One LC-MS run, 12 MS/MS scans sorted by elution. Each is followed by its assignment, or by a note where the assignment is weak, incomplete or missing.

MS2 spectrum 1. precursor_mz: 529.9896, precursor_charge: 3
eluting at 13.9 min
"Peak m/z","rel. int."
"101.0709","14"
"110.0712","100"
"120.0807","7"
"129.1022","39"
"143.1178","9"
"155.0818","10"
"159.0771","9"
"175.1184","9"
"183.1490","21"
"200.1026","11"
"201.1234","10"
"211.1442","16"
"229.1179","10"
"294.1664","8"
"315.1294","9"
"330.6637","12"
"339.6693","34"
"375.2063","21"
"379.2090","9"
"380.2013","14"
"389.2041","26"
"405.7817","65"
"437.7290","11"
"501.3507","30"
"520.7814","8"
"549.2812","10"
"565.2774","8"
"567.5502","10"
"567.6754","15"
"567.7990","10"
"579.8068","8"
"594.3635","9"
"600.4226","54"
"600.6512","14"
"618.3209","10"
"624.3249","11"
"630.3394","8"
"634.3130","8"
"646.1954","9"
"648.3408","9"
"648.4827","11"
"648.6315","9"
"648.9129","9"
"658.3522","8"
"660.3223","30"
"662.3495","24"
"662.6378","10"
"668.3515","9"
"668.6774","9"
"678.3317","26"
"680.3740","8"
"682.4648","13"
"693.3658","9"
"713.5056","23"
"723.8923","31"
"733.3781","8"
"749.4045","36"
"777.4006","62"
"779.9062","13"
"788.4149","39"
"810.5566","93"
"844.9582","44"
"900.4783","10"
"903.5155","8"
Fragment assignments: 501.35 (y4), 600.42 (y5 +V), 713.51 (y6 +L), 810.56 (y7 +P), 405.78 (y7 2+), 294.17 (b2 +HR), 678.33 (b6), 339.67 (b6 2+), 777.40 (b7 +V), 389.20 (b7 2+), 437.73 (b8 2+ +P), 129.10 (y1-H2O), 660.32 (b6-H2O), 330.66 (b6-H2O 2+), 380.20 (b7-H2O 2+), 749.40 (a7), 155.08 (PG internal), 183.15 (PL-CO internal), 201.12 (TV internal), 211.14 (PL internal), 110.07 (H immonium)
Ranking: {"HRPGETVPLVVVRK at M+1": "90%"}
Calculated monoisotopic mass: 1585.9416 Da | Explained intensity: 58% | Taxon: Akkermansia muciniphila

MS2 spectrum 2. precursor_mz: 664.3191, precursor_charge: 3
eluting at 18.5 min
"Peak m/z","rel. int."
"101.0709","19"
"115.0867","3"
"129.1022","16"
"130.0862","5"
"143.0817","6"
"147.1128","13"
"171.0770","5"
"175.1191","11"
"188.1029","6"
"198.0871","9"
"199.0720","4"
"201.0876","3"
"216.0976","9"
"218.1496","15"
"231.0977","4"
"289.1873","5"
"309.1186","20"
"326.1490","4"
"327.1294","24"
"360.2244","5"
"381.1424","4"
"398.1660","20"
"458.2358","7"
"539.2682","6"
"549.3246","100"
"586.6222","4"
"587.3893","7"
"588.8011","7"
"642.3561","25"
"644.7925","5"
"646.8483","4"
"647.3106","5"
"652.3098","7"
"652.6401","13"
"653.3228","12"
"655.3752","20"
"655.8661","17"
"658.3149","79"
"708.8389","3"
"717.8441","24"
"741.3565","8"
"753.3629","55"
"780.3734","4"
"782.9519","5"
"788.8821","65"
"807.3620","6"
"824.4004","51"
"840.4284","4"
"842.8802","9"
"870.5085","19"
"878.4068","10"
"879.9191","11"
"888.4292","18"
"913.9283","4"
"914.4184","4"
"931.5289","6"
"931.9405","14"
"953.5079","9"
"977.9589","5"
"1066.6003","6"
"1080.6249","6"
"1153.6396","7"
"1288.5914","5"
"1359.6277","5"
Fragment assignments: 147.11 (y1 +K), 218.15 (y2 +A), 289.19 (y3 +A), 360.22 (y4 +A), 539.27 (y9 2+), 588.80 (y10 2+ +V), 653.32 (y11 2+ +E), 717.84 (y12 2+ +E), 753.36 (y13 2+ +A), 788.88 (y14 2+ +A), 824.40 (y15 2+ +A), 888.43 (y16 2+ +Q), 931.94 (y17 2+ +S), 216.10 (b2 +QS), 914.42 (b9), 129.10 (y1-H2O), 130.09 (y1-NH3), 708.84 (y12-H2O 2+), 780.37 (y14-NH3 2+), 879.92 (y16-NH3 2+), 198.09 (b2-H2O), 199.07 (b2-NH3), 326.15 (b3-H2O), 327.13 (b3-NH3), 398.17 (b4-NH3), 807.36 (b14-H2O 2+), 842.88 (b15-H2O 2+), 101.07 (a1), 188.10 (a2), 658.31 (precursor-H2O 3+), 115.09 (AA-CO internal), 143.08 (AA internal), 201.09 (AE internal)
Ranking: {"QSQAAAEEVMRQC(+71.04)QAAAK": "70%"}

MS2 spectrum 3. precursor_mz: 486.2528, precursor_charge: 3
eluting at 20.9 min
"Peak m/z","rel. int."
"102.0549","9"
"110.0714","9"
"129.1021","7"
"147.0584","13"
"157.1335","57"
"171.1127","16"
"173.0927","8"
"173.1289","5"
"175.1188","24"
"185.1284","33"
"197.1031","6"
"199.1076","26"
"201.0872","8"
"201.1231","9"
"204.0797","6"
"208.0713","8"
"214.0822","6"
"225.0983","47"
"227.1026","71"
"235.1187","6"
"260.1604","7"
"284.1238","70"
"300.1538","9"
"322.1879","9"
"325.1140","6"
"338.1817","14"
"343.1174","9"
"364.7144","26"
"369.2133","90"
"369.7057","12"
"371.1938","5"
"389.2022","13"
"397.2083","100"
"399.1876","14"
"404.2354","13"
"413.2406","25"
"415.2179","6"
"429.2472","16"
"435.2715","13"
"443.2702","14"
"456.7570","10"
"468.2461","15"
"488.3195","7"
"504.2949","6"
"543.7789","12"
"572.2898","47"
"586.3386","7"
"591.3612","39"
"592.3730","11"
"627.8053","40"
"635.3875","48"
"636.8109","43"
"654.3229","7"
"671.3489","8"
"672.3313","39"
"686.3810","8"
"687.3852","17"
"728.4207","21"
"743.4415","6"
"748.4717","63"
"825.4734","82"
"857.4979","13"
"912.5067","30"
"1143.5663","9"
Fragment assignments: 175.12 (y1 +R), 322.19 (y2 +F), 435.27 (y3 +I), 591.36 (y5 +GV), 728.42 (y6 +H), 364.71 (y6 2+), 825.47 (y7 +P), 413.24 (y7 2+), 912.51 (y8 +S), 456.76 (y8 2+), 543.78 (y9 2+ +C(+71.04)), 1143.57 (y10 +G), 572.29 (y10 2+), 636.81 (y11 2+ +E), 672.33 (y12 2+ +A), 185.13 (b2 +LA), 371.19 (b4 +EG), 627.81 (y11-H2O 2+), 157.13 (a2), 504.29 (PHGVI internal), 102.05 (E immonium), 110.07 (H immonium)
Ranking: {"LAEGC(+71.04)SPHGVIFR": "90%"}
Calculated monoisotopic mass: 1455.7293 Da | Explained intensity: 41% | Taxon: Akkermansia muciniphila

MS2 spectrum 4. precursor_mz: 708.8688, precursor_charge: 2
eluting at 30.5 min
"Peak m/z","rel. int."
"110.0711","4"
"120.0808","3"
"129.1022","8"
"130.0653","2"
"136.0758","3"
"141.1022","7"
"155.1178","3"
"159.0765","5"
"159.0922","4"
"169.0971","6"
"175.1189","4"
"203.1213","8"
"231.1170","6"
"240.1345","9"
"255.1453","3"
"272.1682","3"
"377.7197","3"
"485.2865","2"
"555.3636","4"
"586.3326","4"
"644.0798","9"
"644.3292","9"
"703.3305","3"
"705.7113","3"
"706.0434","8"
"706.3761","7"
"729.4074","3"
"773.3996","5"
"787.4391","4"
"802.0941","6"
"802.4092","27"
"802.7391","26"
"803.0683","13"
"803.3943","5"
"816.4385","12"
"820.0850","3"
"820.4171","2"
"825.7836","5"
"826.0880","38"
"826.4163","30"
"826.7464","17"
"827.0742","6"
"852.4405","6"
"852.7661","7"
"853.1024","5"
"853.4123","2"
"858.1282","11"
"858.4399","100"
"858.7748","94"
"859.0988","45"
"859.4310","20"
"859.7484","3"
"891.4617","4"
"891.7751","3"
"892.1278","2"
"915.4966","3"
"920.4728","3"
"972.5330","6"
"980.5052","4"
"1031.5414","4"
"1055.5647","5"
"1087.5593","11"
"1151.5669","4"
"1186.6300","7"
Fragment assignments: 175.12 (y1 +R), 555.36 (y5), 729.41 (y6 +C(+71.04)), 816.44 (y7 +S), 972.53 (y9 +GV), 1087.56 (y10 +D), 1186.63 (y11 +V), 231.12 (b2 +VM), 203.12 (a2)
Ranking: {"VMVDGVSC(+71.04)PLLGR": "40%"}

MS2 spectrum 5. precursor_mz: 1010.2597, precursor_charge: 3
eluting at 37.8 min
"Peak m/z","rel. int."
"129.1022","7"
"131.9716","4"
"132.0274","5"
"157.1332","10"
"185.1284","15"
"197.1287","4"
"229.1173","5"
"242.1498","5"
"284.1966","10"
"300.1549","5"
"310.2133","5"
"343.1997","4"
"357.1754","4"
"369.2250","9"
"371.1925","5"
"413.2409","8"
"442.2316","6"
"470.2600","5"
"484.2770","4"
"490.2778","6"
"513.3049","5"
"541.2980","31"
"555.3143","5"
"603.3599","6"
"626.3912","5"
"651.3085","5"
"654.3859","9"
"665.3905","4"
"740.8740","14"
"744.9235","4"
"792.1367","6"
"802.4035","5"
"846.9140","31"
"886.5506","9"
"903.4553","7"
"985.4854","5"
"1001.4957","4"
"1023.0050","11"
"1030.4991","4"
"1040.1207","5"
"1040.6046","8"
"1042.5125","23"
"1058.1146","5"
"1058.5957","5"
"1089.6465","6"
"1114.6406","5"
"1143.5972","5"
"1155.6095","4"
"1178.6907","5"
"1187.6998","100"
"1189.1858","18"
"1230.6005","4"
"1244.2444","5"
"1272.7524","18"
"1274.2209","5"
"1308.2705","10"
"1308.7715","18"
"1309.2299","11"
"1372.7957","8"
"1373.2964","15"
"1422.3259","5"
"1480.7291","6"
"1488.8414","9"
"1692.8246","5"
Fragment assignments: 665.39 (y6), 1488.84 (y13), 744.92 (y13 2+), 1040.12 (y19 2+), 1089.65 (y20 2+ +V), 1187.70 (y22 2+ +PV), 1244.24 (y23 2+ +I), 1272.75 (y24 2+ +G), 1308.27 (y25 2+ +A), 1372.80 (y26 2+ +E), 1422.33 (y27 2+ +V), 185.13 (b2 +AI), 284.20 (b3 +V), 413.24 (b4 +E), 484.28 (b5 +A), 541.30 (b6 +G), 654.39 (b7 +I), 129.10 (y1-H2O), 1178.69 (y22-H2O 2+), 157.13 (a2), 513.30 (a6), 626.39 (a7), 197.13 (PV internal), 229.12 (VE internal), 242.15 (AGI internal), 300.15 (VEA internal), 310.21 (IPV internal), 357.18 (VEAG internal), 371.19 (EAGI internal), 490.28 (PVVGH internal), 603.36 (PVVGHI internal), 1308.77 (y25 2+ isotope), 1373.30 (y26 2+ isotope)
Ranking: {"AIVEAGIPVVGHIGLLPQKVLEEGGYKIK at M+1": "90%"}
Calculated monoisotopic mass: 3026.7532 Da | Explained intensity: 60% | Taxon: Akkermansia muciniphila

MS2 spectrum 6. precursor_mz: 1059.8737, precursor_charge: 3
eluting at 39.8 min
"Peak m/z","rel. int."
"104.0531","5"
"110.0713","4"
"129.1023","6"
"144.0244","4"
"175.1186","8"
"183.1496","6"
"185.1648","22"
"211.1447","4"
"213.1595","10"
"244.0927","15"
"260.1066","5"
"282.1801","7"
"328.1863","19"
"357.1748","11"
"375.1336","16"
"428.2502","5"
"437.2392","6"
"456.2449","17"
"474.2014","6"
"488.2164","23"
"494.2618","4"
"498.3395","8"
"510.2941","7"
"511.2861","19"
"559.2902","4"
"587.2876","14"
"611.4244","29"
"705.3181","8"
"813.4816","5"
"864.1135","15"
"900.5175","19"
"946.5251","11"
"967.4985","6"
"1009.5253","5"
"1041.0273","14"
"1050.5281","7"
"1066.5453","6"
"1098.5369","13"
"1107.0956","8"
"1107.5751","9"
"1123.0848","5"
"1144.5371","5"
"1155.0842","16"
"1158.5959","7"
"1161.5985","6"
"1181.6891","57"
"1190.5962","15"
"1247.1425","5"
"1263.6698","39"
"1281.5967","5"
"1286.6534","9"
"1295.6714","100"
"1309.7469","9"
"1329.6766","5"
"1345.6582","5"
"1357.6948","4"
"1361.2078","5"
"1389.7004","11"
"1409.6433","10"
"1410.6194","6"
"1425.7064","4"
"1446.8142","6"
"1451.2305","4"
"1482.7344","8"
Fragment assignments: 175.12 (y1 +R), 498.34 (y4 +PII), 611.42 (y5 +L), 813.48 (y7 +SD), 900.52 (y8 +S), 1181.69 (y11 +PAI), 1309.75 (y12 +Q), 1446.81 (y13 +H), 967.50 (y18 2+), 1041.03 (y19 2+ +M(+15.99)), 1098.54 (y20 2+ +D), 1155.08 (y21 2+ +L), 1190.60 (y22 2+ +A), 1247.14 (y23 2+ +L), 1295.67 (y24 2+ +P), 1361.21 (y25 2+ +M), 1389.70 (y26 2+ +G), 1482.73 (y28 2+ +DA), 213.16 (b2 +LV), 328.19 (b3 +D), 456.24 (b5 +AG), 587.29 (b6 +M), 1123.08 (y21-CH4SO 2+), 1158.60 (y22-CH4SO 2+), 1263.67 (y24-CH4SO 2+), 1286.65 (y24-H2O 2+), 1357.69 (y26-CH4SO 2+), 185.16 (a2), 428.25 (a5), 559.29 (a6), 183.15 (PL-CO internal), 211.14 (PL internal), 244.09 (DAG internal), 260.11 (AGM internal), 282.18 (PLA internal), 375.13 (DAGM internal), 510.29 (PLALD internal), 104.05 (M immonium), 110.07 (H immonium)
Ranking: {"LVDAGMPLALDM(+15.99)GSDVEHQPAISSDLPIIR at M+1": "99%"}
Calculated monoisotopic mass: 3175.5893 Da | Explained intensity: 74% | Taxon: Akkermansia muciniphila

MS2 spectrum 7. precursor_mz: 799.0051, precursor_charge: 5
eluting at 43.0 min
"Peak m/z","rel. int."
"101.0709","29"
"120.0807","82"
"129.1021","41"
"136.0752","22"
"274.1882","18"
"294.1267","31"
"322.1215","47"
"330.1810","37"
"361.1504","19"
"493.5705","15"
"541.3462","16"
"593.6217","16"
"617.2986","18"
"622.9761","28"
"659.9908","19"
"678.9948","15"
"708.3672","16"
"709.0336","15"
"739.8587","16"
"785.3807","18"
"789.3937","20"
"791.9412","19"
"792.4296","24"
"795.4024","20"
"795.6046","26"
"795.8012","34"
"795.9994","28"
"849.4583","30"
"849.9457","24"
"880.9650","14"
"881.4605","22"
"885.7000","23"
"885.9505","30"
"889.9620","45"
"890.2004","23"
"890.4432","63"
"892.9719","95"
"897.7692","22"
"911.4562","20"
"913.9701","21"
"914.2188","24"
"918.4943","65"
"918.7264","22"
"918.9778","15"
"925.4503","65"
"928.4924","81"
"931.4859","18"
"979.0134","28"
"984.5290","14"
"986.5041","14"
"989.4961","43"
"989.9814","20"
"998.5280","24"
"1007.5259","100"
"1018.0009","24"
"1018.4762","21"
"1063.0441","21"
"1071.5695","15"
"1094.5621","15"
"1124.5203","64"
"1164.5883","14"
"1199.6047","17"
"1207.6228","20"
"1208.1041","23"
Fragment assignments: 984.53 (y8), 791.94 (y13 2+), 849.46 (y14 2+ +D), 892.97 (y15 2+ +S), 928.49 (y16 2+ +A), 979.01 (y17 2+ +T), 1007.53 (y18 2+ +G), 1071.57 (y19 2+ +Q), 1207.62 (y23 2+), 322.12 (b2 +FC(+71.04)), 739.86 (b12 2+), 493.57 (b12 3+), 789.39 (b13 2+ +V), 593.62 (b16 3+ +SGG), 925.45 (b17 2+ +A), 617.30 (b17 3+), 659.99 (b18 3+ +Q), 1018.00 (b19 2+ +G), 678.99 (b19 3+), 129.10 (y1-H2O), 998.53 (y18-H2O 2+), 1063.04 (y19-NH3 2+), 294.13 (a2), 795.40 (precursor-H2O 5+), 795.60 (precursor-NH3 5+), 101.07 (Q immonium), 120.08 (F immonium), 795.80 (precursor-NH3 5+ isotope), 796.00 (precursor-NH3 5+ 2nd isotope)
Ranking: {"FC(+71.04)LPNSHVMIHQVSGGAQGTASDVERTIGFMFNLKK": "40%"}

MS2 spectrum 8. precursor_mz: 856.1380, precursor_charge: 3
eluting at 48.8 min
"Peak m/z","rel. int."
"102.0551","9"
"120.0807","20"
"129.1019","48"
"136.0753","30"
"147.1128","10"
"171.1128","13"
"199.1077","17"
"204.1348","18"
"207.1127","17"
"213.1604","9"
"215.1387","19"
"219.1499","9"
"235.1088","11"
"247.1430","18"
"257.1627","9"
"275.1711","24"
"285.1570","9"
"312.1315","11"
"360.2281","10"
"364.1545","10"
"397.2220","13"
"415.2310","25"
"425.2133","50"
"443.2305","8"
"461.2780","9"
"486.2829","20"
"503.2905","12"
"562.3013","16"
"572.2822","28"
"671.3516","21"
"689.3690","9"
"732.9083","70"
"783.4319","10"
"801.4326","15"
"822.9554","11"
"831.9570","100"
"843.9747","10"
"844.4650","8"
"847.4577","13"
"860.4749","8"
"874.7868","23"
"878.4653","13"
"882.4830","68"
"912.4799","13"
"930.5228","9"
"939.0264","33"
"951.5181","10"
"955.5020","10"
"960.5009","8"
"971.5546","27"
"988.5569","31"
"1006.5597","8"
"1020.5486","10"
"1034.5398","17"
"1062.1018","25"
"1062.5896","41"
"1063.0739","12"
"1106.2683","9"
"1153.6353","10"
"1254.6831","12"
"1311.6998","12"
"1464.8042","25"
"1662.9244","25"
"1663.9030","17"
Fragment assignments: 147.11 (y1 +K), 204.13 (y2 +G), 275.17 (y3 +A), 503.29 (y5 +EV), 878.47 (y8 +EFV), 1006.56 (y9 +K), 1153.64 (y10 +F), 1254.68 (y11 +T), 1464.80 (y13 +PI), 732.91 (y13 2+), 783.43 (y14 2+ +T), 1662.92 (y15 +P), 831.96 (y15 2+), 882.48 (y16 2+ +T), 939.03 (y17 2+ +I), 988.56 (y18 2+ +V), 1062.10 (y19 2+ +F), 443.23 (b6), 689.37 (b8 +FV), 844.47 (b17 2+), 129.10 (y1-H2O), 257.16 (y3-H2O), 822.96 (y15-H2O 2+), 930.52 (y17-NH3 2+), 312.13 (b5-H2O), 425.21 (b6-H2O), 572.28 (b7-H2O), 671.35 (b8-H2O), 415.23 (a6), 171.11 (GL internal), 199.11 (TP internal), 213.16 (VI internal), 215.14 (IT internal), 219.15 (FV-CO internal), 247.14 (FV internal), 285.16 (GGGL internal), 360.23 (LFV internal), 461.28 (FVIT internal), 102.06 (E immonium), 120.08 (F immonium)
Ranking: {"GTGGGLFVITPTPITFKEFVEVAGK at M+1": "99%"}
Calculated monoisotopic mass: 2564.3890 Da | Explained intensity: 70% | Taxon: Akkermansia muciniphila

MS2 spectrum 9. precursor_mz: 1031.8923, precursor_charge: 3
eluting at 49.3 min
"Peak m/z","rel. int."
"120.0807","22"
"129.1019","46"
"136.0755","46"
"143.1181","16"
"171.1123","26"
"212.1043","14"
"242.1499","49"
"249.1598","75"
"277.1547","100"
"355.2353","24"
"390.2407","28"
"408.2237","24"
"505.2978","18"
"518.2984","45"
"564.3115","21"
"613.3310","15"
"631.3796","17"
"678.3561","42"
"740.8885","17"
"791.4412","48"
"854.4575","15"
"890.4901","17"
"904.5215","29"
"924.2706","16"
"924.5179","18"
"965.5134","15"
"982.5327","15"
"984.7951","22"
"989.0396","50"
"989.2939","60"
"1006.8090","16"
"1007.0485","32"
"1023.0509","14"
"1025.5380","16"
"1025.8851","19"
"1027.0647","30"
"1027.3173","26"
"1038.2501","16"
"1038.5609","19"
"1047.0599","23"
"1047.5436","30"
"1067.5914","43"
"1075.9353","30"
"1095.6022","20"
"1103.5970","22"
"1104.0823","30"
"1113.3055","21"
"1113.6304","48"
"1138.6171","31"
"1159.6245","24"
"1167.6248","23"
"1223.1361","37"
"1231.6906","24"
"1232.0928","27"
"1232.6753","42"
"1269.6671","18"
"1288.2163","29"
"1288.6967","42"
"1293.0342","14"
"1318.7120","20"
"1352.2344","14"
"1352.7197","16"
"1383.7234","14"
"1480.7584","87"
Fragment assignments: 408.22 (y3 +NFK), 564.31 (y5 +GV), 678.36 (y6 +N), 791.44 (y7 +I), 904.52 (y8 +I), 1067.59 (y9 +Y), 1138.62 (y10 +A), 1269.67 (y11 +M), 1383.72 (y12 +N), 1480.76 (y13 +P), 740.89 (y13 2+), 1047.06 (y19 2+), 1103.60 (y20 2+ +L), 1167.62 (y21 2+ +Q), 1352.23 (y24 2+ +QIQ), 277.15 (b2 +YL), 390.24 (b3 +L), 518.30 (b4 +Q), 631.38 (b5 +I), 129.10 (y1-H2O), 1223.14 (y22-NH3 2+), 249.16 (a2), 1025.54 (precursor-H2O 3+), 1025.89 (precursor-NH3 3+), 212.10 (PN internal), 242.15 (LQ internal), 355.24 (LLQ internal), 120.08 (F immonium), 136.08 (Y immonium)
Ranking: {"YLLQIQQLADQGKLPNMAYIINGVNFK at M+1": "70%", "YLLQIQ(+0.98)QLADQGKLPNMAYIINGVNFK": "10%", "YLLQIQQLADQ(+0.98)GKLPNMAYIINGVNFK": "10%"}
Either deamidation, or the instrument picked a heavier isotope.
Taxon: Akkermansia muciniphila

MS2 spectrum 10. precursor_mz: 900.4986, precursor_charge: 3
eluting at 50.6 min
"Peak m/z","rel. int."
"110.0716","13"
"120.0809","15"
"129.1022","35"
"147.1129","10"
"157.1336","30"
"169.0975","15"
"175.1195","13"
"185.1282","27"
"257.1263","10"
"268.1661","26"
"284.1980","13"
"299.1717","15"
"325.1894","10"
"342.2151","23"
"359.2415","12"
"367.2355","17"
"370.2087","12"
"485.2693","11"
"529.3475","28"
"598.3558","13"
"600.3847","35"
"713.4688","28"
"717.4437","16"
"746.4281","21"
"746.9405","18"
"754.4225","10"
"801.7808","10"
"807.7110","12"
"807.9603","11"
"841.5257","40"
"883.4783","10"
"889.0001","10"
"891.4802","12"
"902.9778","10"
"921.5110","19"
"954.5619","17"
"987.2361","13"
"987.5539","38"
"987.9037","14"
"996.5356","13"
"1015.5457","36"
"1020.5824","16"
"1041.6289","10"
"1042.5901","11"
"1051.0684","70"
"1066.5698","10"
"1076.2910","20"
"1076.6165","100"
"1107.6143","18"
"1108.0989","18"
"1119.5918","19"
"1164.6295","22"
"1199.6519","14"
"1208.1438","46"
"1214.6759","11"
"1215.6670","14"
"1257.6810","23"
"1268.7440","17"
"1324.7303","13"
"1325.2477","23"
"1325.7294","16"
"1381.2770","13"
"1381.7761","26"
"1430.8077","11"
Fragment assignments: 175.12 (y1 +R), 359.24 (y3 +AL), 529.35 (y5 +GL), 600.38 (y6 +A), 713.47 (y7 +L), 841.53 (y8 +Q), 1041.63 (y10 +SI), 1015.55 (y19 2+), 1051.07 (y20 2+ +A), 1107.61 (y21 2+ +I), 1164.63 (y22 2+ +N), 1208.14 (y23 2+ +S), 1257.68 (y24 2+ +V), 185.13 (b2 +AI), 284.20 (b3 +V), 485.27 (b5 +SN), 598.36 (b6 +I), 1199.65 (b12), 342.22 (y3-NH3), 1381.78 (y13-NH3), 157.13 (a2), 299.17 (NIA internal), 370.21 (QLAG internal)
Ranking: {"AIVSNIAGTTRDTVEESIQLAGLALR at M+1": "99%"}
Calculated monoisotopic mass: 2697.4661 Da | Explained intensity: 44% | Taxon: Akkermansia muciniphila

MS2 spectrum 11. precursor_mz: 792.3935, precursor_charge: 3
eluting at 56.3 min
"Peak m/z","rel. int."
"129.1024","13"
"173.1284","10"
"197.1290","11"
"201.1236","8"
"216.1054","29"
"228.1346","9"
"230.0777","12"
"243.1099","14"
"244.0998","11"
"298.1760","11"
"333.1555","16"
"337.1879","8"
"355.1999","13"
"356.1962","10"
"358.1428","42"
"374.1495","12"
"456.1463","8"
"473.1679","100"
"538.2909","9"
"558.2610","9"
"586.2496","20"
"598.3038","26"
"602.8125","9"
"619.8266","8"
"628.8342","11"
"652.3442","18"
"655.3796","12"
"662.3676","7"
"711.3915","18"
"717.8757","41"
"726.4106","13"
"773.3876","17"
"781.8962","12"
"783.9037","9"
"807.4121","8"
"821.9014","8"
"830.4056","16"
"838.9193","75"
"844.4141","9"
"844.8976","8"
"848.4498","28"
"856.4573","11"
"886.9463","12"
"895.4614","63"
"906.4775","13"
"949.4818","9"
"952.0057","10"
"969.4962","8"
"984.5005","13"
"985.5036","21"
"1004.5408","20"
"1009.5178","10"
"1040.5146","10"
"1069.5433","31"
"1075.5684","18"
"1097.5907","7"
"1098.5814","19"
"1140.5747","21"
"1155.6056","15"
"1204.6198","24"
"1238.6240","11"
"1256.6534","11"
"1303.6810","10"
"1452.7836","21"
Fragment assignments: 598.30 (y5), 711.39 (y6 +L), 356.20 (y6 2+), 848.45 (y7 +H), 1004.54 (y9 +GV), 1075.57 (y10 +A), 538.29 (y10 2+), 1204.62 (y11 +E), 602.81 (y11 2+), 1303.68 (y12 +V), 652.34 (y12 2+), 717.88 (y13 2+ +M), 781.90 (y14 2+ +Q), 838.92 (y15 2+ +N), 895.46 (y16 2+ +I), 952.01 (y17 2+ +L), 1009.52 (y18 2+ +D), 358.14 (b3 +M(+15.99)IN(-17.03)), 473.17 (b4 +D), 586.25 (b5 +L), 773.39 (y14-NH3 2+), 830.41 (y15-NH3 2+), 886.95 (y16-NH3 2+), 197.13 (b2-CH4SO), 456.15 (b4-NH3), 558.26 (a5), 228.13 (IN internal), 243.11 (NQ internal), 374.15 (NQM internal)
Ranking: {"M(+15.99)IN(-17.03)DLINQMVEAGVHLGHQTR": "60%"}

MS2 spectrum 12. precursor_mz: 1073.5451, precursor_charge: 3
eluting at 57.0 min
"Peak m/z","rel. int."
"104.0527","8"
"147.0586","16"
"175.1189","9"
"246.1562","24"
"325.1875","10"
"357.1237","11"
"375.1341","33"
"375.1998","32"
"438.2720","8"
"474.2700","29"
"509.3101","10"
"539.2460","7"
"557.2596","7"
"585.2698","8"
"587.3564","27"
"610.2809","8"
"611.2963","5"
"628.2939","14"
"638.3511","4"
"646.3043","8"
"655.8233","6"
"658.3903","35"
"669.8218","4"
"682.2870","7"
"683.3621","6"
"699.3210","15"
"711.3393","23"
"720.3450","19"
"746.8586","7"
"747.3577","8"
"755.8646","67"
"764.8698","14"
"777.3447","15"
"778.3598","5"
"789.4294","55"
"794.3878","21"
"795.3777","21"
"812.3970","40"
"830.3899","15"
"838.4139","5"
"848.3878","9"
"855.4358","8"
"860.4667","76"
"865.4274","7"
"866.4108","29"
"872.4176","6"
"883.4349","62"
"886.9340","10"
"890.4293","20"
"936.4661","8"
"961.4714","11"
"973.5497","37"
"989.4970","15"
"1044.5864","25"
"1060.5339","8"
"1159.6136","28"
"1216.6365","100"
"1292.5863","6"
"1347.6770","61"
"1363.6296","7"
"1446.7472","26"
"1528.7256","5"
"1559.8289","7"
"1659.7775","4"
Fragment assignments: 175.12 (y1 +R), 246.16 (y2 +A), 375.20 (y3 +E), 474.27 (y4 +V), 587.36 (y5 +L), 658.39 (y6 +A), 789.43 (y7 +M), 860.47 (y8 +A), 973.55 (y9 +L), 1044.59 (y10 +A), 1159.61 (y11 +D), 1216.64 (y12 +G), 1347.68 (y13 +M), 1446.75 (y14 +V), 1559.83 (y15 +L), 375.13 (b3 +EAC(+71.04)), 585.27 (b5 +PL), 812.40 (b7 +NL), 883.43 (b8 +A), 1528.73 (b15), 1659.78 (b16 +M), 1060.53 (y21-H2O 2+), 357.12 (b3-H2O), 682.29 (b6-NH3), 794.39 (b7-H2O), 795.38 (b7-NH3), 865.43 (b8-H2O), 866.41 (b8-NH3), 855.44 (a8), 325.19 (PLN internal), 438.27 (PLNL internal), 509.31 (PLNLA internal), 104.05 (M immonium)
Ranking: {"EAC(+71.04)PLNLAPTSSTTAMLVMGDALAMALVEAR": "40%"}

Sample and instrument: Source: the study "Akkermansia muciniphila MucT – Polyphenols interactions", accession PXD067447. Species sampled: Akkermansia muciniphila ATCC BAA-835. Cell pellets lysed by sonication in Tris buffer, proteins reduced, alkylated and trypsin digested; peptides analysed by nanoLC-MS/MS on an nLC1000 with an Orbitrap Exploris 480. Sample details: strain: MucT (ATCC BAA-835); material: cells; medium: basal medium; treatment: vehicle control; time: 12 h. Proteolytic enzyme: trypsin. Setup: Orbitrap Exploris 480, HCD.